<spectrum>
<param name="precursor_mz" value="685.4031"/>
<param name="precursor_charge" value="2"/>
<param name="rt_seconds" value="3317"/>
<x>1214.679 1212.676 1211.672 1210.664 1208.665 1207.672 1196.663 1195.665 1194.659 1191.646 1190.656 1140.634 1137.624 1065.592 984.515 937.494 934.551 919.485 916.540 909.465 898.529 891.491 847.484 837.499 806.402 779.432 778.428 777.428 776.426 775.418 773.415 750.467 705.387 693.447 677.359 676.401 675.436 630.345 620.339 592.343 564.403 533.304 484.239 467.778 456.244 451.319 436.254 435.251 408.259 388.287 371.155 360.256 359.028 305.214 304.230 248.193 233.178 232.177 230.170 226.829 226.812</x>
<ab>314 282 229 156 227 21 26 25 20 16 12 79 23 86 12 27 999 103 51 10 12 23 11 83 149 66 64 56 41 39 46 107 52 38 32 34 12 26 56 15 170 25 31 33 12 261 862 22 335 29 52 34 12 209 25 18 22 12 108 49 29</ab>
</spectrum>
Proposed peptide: (tmtpro)-MPSGELK(tmtpro) (0.99)
Theoretical neutral mass: 1368.7932 Da
Error: -1.1 ppm
Intensity explained: 61%
From protein: Large ribosomal subunit protein uL2 (rplB, Q6MJ17)
Protein positions: 176-182
Species: Bdellovibrio bacteriovorus
Residues the ladder does not order: none
Peak identities: 305.214 [whole tag], 371.155 [internal PSGE], 408.259 [a1], 436.254 [b1], 451.319 [y1], 467.778 [y6^2], 484.239 [internal PSGEL], 533.304 [b2], 564.403 [y2], 592.343 [a3], 620.339 [b3], 675.436 [y3-18], 676.401 [p-18^2], 677.359 [b4], 693.447 [y3], 750.467 [y4], 806.402 [b5], 837.499 [y5], 891.491 [a6], 916.540 [y6-18], 919.485 [b6], 934.551 [y6]

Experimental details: The sample derives from Bdellovibrio bacteriovorus HD100. The study measures the proteome of the predatory bacterium Bdellovibrio bacteriovorus HD100 across its whole predatory life cycle on Escherichia coli K-12 MG1655 prey, sampling from 15 min to 7 h after mixing, plus attack-phase predator and prey-only controls. Each biological replicate (five in total) was TMTpro 18-plex labelled with a pooled reference, then fractionated at high pH before LC-MS/MS. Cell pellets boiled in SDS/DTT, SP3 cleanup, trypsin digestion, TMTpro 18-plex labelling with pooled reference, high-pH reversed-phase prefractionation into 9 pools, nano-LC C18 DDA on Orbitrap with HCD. Recorded for this sample: strain: HD100 and K-12 MG1655; material: cell pellet; genotype: wild type; medium: Ca/HEPES buffer. The proteins underwent trypsin digestion. Which instrument? Orbitrap Fusion Lumos.